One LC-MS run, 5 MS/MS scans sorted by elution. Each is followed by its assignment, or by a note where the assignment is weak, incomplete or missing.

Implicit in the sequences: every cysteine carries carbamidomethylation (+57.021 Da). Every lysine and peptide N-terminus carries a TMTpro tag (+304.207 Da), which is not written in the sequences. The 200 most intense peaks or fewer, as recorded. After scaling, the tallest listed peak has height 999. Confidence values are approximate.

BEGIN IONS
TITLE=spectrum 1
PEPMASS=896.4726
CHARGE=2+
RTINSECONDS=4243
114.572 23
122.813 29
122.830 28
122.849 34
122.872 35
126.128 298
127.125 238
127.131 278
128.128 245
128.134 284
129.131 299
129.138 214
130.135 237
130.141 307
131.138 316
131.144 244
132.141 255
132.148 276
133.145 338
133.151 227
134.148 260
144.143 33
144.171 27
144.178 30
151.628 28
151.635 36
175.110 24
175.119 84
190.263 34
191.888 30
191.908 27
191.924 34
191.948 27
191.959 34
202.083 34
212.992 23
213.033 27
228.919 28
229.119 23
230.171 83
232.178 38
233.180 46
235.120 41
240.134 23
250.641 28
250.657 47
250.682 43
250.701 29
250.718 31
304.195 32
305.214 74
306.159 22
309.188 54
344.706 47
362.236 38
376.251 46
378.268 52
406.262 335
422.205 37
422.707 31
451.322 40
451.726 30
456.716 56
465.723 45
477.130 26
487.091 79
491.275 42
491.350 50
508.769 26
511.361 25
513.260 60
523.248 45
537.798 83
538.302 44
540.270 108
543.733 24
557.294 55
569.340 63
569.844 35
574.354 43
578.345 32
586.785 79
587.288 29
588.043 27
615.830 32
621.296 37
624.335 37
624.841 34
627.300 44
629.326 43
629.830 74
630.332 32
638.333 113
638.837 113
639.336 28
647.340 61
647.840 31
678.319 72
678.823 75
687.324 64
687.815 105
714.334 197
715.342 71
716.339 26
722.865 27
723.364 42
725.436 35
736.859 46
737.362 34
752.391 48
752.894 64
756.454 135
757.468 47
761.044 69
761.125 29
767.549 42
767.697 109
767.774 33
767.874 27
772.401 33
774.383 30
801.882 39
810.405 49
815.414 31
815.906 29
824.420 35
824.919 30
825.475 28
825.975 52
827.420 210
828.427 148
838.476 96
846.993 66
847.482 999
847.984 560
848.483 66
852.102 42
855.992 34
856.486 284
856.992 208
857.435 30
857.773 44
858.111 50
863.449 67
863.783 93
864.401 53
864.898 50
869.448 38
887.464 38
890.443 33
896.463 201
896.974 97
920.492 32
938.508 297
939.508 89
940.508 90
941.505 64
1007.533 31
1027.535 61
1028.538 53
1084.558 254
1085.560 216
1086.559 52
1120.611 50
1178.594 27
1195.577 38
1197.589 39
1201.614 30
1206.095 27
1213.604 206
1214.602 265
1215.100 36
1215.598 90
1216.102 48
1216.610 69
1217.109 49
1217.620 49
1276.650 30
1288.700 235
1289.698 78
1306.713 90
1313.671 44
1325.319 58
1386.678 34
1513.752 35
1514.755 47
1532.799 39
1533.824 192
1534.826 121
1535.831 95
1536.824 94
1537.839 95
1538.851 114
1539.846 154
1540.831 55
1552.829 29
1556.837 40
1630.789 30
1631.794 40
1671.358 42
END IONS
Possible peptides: no confident match
Measured neutral mass: 1790.931 Da

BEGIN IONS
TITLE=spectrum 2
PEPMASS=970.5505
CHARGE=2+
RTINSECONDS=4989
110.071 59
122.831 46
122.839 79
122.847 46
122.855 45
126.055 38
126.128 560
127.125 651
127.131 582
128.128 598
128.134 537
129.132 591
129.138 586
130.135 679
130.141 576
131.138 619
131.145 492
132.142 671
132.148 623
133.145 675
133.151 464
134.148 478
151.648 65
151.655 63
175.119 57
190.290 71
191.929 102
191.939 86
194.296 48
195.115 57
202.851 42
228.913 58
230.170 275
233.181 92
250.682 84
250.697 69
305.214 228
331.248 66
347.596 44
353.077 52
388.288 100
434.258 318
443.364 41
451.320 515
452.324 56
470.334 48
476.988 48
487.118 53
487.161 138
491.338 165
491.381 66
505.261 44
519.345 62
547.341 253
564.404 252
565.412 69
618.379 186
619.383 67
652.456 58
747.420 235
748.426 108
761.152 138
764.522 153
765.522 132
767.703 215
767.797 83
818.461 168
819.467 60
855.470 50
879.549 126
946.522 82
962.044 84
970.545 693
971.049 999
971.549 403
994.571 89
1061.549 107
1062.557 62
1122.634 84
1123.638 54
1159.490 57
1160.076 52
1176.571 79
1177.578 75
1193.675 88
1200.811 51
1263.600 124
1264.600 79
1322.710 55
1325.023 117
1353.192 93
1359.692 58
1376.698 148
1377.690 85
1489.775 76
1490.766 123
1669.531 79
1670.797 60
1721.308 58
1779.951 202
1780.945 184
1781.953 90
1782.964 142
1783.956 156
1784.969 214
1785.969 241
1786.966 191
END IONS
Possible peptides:
1. ELAEAQDDSILK (almost certain)
Monoisotopic mass: 1939.0759 Da
Bonds covered: 11 of 11
Measured neutral mass: 1939.086 Da
Residues whose order the peaks leave open: none
Peaks accounted for: reporter ion 126.128; reporter ion 127.125; reporter ion 127.131; reporter ion 128.128; reporter ion 128.134; reporter ion 129.132; reporter ion 129.138; reporter ion 130.135; reporter ion 130.141; reporter ion 131.138; reporter ion 131.145; reporter ion 132.142; reporter ion 132.148; reporter ion 133.145; reporter ion 133.151; reporter ion 134.148; cleaved tag 305.214; b1 434.258; y1 451.320; y1 M+1 452.324; a2 519.345; b2 547.341; y2 564.404; y2 M+1 565.412; b3 618.379; b3 M+1 619.383; b4 747.420; b4 M+1 748.426; y4 764.522; y4 M+1 765.522; b5 818.461; b5 M+1 819.467; y5 879.549; b6 946.522; prec-NH3^2 962.044; prec^2 970.545; prec^2 M+1 971.049; prec^2 M+2 971.549; y6 994.571; b7 1061.549; b7 M+1 1062.557; y7 1122.634; y7 M+1 1123.638; b8 1176.571; b8 M+1 1177.578; y8 1193.675; b9 1263.600; b9 M+1 1264.600; y9 1322.710; b10 1376.698; b10 M+1 1377.690; b11 1489.775

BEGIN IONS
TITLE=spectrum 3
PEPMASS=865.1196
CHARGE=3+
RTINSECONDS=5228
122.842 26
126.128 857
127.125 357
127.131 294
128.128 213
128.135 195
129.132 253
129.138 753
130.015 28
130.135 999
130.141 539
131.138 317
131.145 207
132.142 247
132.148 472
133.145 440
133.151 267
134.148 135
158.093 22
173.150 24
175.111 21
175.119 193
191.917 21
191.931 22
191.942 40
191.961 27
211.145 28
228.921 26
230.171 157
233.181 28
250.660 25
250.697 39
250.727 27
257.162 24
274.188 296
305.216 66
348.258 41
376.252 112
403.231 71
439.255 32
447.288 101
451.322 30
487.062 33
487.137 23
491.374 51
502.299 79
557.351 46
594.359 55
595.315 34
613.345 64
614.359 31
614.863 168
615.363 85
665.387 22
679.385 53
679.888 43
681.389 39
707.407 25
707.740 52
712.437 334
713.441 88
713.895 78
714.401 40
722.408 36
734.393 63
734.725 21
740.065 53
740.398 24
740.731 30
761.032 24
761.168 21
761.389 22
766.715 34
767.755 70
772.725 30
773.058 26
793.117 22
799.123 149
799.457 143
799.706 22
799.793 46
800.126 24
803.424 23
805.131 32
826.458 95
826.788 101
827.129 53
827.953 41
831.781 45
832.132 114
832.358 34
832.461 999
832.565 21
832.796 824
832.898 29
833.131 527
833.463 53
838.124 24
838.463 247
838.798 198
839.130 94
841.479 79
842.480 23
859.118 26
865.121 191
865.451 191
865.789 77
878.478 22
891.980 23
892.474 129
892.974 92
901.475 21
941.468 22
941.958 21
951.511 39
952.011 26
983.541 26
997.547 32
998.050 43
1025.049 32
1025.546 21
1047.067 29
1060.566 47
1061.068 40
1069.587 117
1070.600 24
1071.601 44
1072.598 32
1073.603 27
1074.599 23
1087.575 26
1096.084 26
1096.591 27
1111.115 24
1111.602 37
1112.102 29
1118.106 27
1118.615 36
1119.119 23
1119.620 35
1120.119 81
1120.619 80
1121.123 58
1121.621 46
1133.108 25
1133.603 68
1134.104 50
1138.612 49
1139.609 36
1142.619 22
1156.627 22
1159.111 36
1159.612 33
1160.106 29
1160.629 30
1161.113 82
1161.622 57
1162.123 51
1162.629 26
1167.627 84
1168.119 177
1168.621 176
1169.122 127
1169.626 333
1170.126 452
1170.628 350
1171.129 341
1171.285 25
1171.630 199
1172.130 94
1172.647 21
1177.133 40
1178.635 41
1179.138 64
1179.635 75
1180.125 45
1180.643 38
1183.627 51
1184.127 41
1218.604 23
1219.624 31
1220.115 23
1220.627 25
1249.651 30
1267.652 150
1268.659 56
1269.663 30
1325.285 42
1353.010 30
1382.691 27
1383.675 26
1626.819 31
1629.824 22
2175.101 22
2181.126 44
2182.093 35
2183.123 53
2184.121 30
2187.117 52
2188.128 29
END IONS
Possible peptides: none found
Measured neutral mass: 2592.337 Da

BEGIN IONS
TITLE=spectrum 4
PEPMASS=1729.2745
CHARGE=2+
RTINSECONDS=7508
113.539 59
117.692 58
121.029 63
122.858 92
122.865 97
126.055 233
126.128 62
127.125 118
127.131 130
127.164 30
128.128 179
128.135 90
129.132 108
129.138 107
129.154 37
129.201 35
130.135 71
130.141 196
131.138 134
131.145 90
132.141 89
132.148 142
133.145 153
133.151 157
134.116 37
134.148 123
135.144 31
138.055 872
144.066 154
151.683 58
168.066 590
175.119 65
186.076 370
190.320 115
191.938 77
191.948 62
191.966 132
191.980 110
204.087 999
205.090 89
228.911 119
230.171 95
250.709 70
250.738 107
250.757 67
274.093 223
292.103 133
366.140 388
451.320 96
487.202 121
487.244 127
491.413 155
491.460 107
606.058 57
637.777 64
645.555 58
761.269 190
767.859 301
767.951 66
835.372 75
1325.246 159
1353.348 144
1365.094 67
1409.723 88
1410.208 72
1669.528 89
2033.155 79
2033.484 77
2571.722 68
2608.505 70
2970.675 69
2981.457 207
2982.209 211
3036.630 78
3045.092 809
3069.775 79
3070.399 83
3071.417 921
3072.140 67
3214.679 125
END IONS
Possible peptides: unknown
Measured neutral mass: 3456.534 Da

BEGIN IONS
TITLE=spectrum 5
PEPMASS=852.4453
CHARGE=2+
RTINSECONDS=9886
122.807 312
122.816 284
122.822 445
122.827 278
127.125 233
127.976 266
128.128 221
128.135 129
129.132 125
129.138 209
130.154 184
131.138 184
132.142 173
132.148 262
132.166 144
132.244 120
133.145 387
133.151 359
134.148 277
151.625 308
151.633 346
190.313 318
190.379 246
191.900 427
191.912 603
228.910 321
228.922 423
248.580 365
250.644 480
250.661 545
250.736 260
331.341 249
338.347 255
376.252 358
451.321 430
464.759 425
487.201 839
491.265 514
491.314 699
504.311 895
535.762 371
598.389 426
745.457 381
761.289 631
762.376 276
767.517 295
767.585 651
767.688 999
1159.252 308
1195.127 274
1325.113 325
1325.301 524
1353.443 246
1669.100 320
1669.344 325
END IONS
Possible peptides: no peptide assigned
Measured neutral mass: 1702.876 Da

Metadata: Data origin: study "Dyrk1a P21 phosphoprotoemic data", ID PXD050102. In terms of species, the sample is from Mus musculus. Sample conditions: material: whole brain; time: postnatal day 21; extract: phosphopeptide immunoaffinity enrichment. Enzymatic digestion was performed using trypsin. Instrument used: Orbitrap Fusion. Fragmentation used: HCD.